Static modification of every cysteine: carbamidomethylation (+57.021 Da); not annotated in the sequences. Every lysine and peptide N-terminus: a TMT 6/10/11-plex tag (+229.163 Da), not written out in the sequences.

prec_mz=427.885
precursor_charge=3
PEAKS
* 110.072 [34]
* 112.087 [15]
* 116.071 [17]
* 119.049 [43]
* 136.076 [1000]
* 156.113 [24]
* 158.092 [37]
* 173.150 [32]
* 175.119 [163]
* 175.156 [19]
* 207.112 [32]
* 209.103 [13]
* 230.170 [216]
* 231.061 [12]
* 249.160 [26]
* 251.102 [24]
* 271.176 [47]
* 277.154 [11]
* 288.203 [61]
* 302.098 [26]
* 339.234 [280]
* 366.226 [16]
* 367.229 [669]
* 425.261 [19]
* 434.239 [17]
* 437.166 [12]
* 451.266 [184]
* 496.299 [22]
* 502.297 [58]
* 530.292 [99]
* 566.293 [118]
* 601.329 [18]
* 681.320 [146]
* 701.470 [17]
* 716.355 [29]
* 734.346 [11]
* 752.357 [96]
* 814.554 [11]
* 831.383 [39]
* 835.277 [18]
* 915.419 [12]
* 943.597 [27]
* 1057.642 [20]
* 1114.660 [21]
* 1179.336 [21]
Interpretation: HYADDYLR
Chance of being right: 99%
Mods: only the fixed ones
Molecular formula: C55[13C]4H85N14[15N]O17
Monoisotopic mass: 1280.6352 Da
Matched intensity: 89%
Backbone bonds with an ion: 7 of 7
Explained peaks: [(110.072, "imm H"), (112.087, "imm R-NH3"), (136.076, "imm Y"), (158.092, "y1-NH3"), (175.119, "y1"), (230.170, "intact tag"), (231.061, "internal-DD"), (249.160, "internal-YL-CO"), (271.176, "y2-NH3"), (277.154, "internal-YL"), (288.203, "y2"), (302.098, "internal-ADD"), (339.234, "a1"), (367.229, "b1"), (434.239, "y3-NH3"), (451.266, "y3"), (502.297, "a2"), (530.292, "b2"), (566.293, "y4"), (601.329, "b3"), (681.320, "y5"), (716.355, "b4"), (734.346, "y6-H2O"), (752.357, "y6"), (831.383, "b5"), (915.419, "y7")]

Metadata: This one is from Staphylococcus aureus. Two-dimensional thermal proteome profiling (temperature and ticagrelor concentration) was used to find proteins whose stability or abundance changes when Staphylococcus aureus lysate or live cells are exposed to the antiplatelet drug ticagrelor. This was part of a study of drug combinations in Gram-positive bacteria, where ticagrelor synergised with cationic antibiotics. Recorded for this sample: tmt mix: ticagrelor doses and temperatures (2D thermal proteome profiling). The protease used was trypsin. The measurements were made on Q Exactive.